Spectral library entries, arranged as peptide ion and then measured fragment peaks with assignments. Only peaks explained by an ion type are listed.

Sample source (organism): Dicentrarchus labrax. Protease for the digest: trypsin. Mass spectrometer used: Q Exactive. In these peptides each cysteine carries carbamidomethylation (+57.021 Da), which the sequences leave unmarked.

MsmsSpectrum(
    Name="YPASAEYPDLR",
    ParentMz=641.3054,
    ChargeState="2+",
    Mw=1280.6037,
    msms=[(136.076, 52, "imm Y"), (175.119, 23, "y1"), (233.128, 28, "a2"), (256.129, 12, "PAS internal"), (261.123, 38, "b2"), (288.203, 100, "y2"), (456.209, 11, "PASAE internal"), (500.283, 21, "y4"), (559.776, 11, "y10^2+"), (619.269, 12, "b6"), (663.342, 20, "y5"), (863.419, 15, "y7"), (950.457, 46, "y8"), (1021.493, 39, "y9")]
)
Probability correct: 90%

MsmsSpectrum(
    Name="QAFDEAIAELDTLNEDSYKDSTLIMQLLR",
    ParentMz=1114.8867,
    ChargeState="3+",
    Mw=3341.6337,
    msms=[(244.093, 15, "NE internal"), (245.077, 80, "DE internal"), (263.103, 42, "FD internal"), (288.203, 18, "y2"), (314.171, 27, "EAI internal"), (316.114, 87, "DEA internal"), (329.161, 13, "b3-H2O"), (330.145, 41, "b3-NH3"), (330.166, 17, "LDT internal"), (347.171, 39, "b3"), (392.146, 43, "FDE internal"), (401.288, 26, "y3"), (429.198, 28, "DEAI internal"), (444.190, 53, "b4-H2O"), (445.171, 90, "b4-NH3"), (462.199, 18, "b4"), (463.182, 61, "AFDE internal"), (529.346, 36, "y4"), (573.227, 24, "b5-H2O"), (574.214, 68, "b5-NH3"), (591.241, 20, "b5"), (644.267, 38, "b6-H2O"), (645.251, 76, "b6-NH3"), (660.386, 95, "y5"), (662.279, 37, "b6"), (757.350, 28, "b7-H2O"), (758.336, 24, "b7-NH3"), (773.470, 47, "y6"), (775.362, 15, "b7"), (829.381, 13, "b8-NH3"), (886.556, 35, "y7"), (957.434, 18, "b9-H2O"), (963.487, 20, "y16^2+"), (987.605, 29, "y8"), (1070.551, 46, "y18^2+"), (1074.635, 95, "y9"), (1128.064, 27, "y19^2+"), (1184.609, 33, "y20^2+"), (1189.663, 100, "y10"), (1249.133, 31, "y21^2+"), (1276.141, 15, "y22-NH3^2+"), (1284.650, 91, "y22^2+"), (1317.759, 65, "y11"), (1341.189, 36, "y23^2+"), (1376.705, 37, "y24^2+"), (1480.823, 29, "y12"), (1481.829, 30, "y12 isotope"), (1567.852, 60, "y13"), (1568.856, 63, "y13 isotope"), (1682.885, 45, "y14"), (1811.925, 25, "y15"), (1812.928, 30, "y15 isotope"), (1908.944, 19, "y16-NH3"), (1925.966, 50, "y16"), (2039.056, 20, "y17")]
)
Probability correct: 99%

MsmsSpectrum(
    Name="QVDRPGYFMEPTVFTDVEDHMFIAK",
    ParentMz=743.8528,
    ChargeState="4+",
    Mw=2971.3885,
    msms=[(218.150, 96, "y2"), (219.149, 39, "VF-CO internal"), (227.102, 36, "EP internal"), (228.134, 35, "b2"), (247.144, 39, "VF internal"), (261.090, 31, "ME internal"), (261.160, 38, "FI internal"), (280.166, 81, "PTV-H2O internal"), (298.176, 50, "PTV internal"), (331.234, 35, "y3"), (384.134, 28, "DHM internal"), (473.234, 35, "b8-H2O^2+"), (478.302, 59, "y4"), (482.237, 76, "b8^2+"), (726.852, 48, "y12^2+"), (746.402, 78, "y6"), (752.358, 39, "b13-NH3^2+"), (799.371, 79, "b7-NH3"), (816.402, 35, "b7"), (861.432, 48, "y7"), (946.445, 98, "b8-NH3"), (963.471, 64, "b8"), (990.472, 64, "y8"), (1089.537, 47, "y9"), (1094.510, 47, "b9"), (1195.561, 38, "a10"), (1204.570, 55, "y10"), (1206.536, 83, "b10-NH3"), (1223.552, 86, "b10"), (1305.614, 70, "y11"), (1452.682, 100, "y12")]
)
Probability correct: 99%

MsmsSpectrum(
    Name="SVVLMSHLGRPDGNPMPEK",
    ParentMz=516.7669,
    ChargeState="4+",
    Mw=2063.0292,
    msms=[(147.113, 13, "y1"), (159.113, 100, "a2"), (171.113, 3, "LG internal"), (185.165, 27, "VL-CO internal"), (187.108, 26, "b2"), (199.108, 6, "PE-CO internal"), (213.160, 15, "VL internal"), (217.137, 6, "LM-CO internal"), (225.098, 5, "SH internal"), (227.103, 12, "PE internal"), (245.132, 2, "LM internal"), (258.145, 5, "y2-H2O"), (276.156, 5, "y2"), (355.197, 4, "y3-H2O"), (356.137, 3, "MSH internal"), (373.208, 37, "y3"), (483.242, 4, "y13^3+"), (512.253, 3, "y14^3+"), (555.931, 3, "y15^3+"), (599.288, 5, "y11^2+"), (601.300, 3, "y5"), (655.830, 4, "y12^2+"), (656.331, 4, "y12^2+ isotope"), (724.358, 4, "y13^2+"), (767.875, 11, "y14^2+"), (772.367, 4, "y7"), (833.394, 9, "y15^2+"), (833.896, 12, "y15^2+ isotope")]
)
Probability correct: 99%

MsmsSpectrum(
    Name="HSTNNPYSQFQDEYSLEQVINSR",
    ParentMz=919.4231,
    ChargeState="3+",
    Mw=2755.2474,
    msms=[(216.098, 18, "TN internal"), (225.098, 10, "b2"), (228.135, 6, "QV internal"), (240.098, 7, "EQ-H2O internal"), (243.134, 7, "LE internal"), (244.093, 8, "QD internal"), (245.077, 11, "DE internal"), (258.108, 8, "EQ internal"), (262.151, 31, "y2"), (276.134, 16, "QF internal"), (326.146, 14, "b3"), (359.167, 10, "y3-NH3"), (363.166, 7, "SQF internal"), (373.135, 11, "QDE internal"), (376.193, 75, "y3"), (391.161, 15, "FQD internal"), (407.678, 7, "b7^2+"), (440.189, 10, "b4"), (476.214, 8, "PYSQ internal"), (489.278, 91, "y4"), (520.203, 8, "FQDE internal"), (526.235, 10, "a5"), (536.220, 8, "b5-H2O"), (537.205, 11, "b5-NH3"), (554.232, 95, "b5"), (588.346, 45, "y5"), (588.757, 8, "b10^2+"), (699.382, 8, "y6-NH3"), (716.404, 79, "y6"), (751.341, 6, "PYSQFQ internal"), (786.353, 8, "a7"), (797.321, 12, "b7-NH3"), (814.347, 44, "b7"), (828.422, 9, "y7-NH3"), (845.447, 86, "y7"), (883.367, 16, "b8-H2O"), (901.378, 18, "b8"), (958.530, 51, "y8"), (1011.425, 19, "b9-H2O"), (1028.542, 10, "y9-NH3"), (1029.438, 47, "b9"), (1045.564, 100, "y9"), (1176.505, 24, "b10"), (1208.627, 49, "y10"), (1287.545, 6, "b11-NH3"), (1288.543, 6, "b11-NH3 isotope"), (1304.566, 17, "b11"), (1337.670, 16, "y11"), (1419.587, 8, "b12"), (1420.593, 9, "b12 isotope"), (1452.696, 36, "y12"), (1548.629, 16, "b13"), (1580.747, 13, "y13"), (1711.695, 9, "b14"), (1727.823, 6, "y14")]
)
Probability correct: 99%